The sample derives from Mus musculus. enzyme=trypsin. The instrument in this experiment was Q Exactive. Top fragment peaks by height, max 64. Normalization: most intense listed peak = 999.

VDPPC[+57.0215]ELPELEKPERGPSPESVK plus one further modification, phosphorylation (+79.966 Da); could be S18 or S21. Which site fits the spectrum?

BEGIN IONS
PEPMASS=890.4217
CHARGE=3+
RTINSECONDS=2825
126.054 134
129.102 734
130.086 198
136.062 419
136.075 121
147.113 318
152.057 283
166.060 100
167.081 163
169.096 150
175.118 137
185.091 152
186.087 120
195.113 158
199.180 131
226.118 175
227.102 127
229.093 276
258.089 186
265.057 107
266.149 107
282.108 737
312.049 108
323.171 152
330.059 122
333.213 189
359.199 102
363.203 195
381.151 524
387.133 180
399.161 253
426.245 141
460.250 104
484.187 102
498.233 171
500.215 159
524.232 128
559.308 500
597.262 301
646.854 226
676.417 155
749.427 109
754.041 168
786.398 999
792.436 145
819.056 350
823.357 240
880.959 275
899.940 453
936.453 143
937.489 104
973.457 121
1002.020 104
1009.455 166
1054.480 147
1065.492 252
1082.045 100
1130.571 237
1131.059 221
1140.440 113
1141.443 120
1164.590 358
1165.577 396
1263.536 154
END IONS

The site that agrees with y3 at 333.213 and y5 at 559.308 is S18 and not S21. The peptide is VDPPC[+57.0215]ELPELEKPERGPS[+79.9663]PESVK; the site is S18.

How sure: confident, 99%
Interpreted peaks: 129.10 = y1-H2O, 130.09 = y1-NH3, 147.11 = y1, 333.21 = y3, 559.31 = y5, 646.85 = y12-H3PO4(2+), 819.06 = y21(3+), 823.36 = y7, 880.96 = y16-H3PO4(2+), 937.49 = y17-H3PO4(2+), 1002.02 = y18-H3PO4(2+), 1082.05 = y19-H3PO4(2+), 1130.57 = y20-H3PO4(2+), 1164.59 = y11-H3PO4